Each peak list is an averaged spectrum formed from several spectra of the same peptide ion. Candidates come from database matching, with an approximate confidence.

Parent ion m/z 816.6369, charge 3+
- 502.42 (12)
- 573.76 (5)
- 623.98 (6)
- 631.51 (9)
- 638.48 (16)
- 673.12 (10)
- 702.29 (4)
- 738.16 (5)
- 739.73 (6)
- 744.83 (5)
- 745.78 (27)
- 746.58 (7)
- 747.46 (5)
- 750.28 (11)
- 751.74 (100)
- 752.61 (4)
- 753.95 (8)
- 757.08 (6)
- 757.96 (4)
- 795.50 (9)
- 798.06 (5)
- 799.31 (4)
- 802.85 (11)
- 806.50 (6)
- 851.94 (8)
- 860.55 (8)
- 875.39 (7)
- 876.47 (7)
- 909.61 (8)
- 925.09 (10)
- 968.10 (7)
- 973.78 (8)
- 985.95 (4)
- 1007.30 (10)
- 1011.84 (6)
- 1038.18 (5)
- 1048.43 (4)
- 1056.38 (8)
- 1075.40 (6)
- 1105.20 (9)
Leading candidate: (+28.03)-LNLDRS(+79.97)S(+79.97)GDES(+79.97)MEDEPETK(+28.03), 99%
Mods: dimethylation on the N-terminus, phosphorylation on S6, phosphorylation on S7, phosphorylation on S11 and dimethylation on K19; Chemical formula: C89H149N24O48P3S; Calculated mass: 2446.8890 Da; Explained intensity: 33%; Cleavages seen: 6 of 18; Order not shown by the fragments: L1-D9, S11-M12, P16-K19
Fragment assignments:
* 502.42 = y4+
* 573.76 = b9++
* 631.51 = y5+
* 638.48 = b10++
* 673.12 = b11-H3PO4++
* 802.85 = b13-H3PO4++
* 851.94 = b13++
* 860.55 = b14-H3PO4++
* 875.39 = y7+
* 876.47 = b7-H3PO4+
* 909.61 = b14++
* 925.09 = b15-H3PO4++
* 973.78 = b16-H3PO4++ or b15++
* 1038.18 = b17-H3PO4++
* 1105.20 = y18-H3PO4++

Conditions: Biological source: Arabidopsis thaliana. Method used for fragmentation: CID. Fragment masses are of low resolution, good to about 0.5 m/z.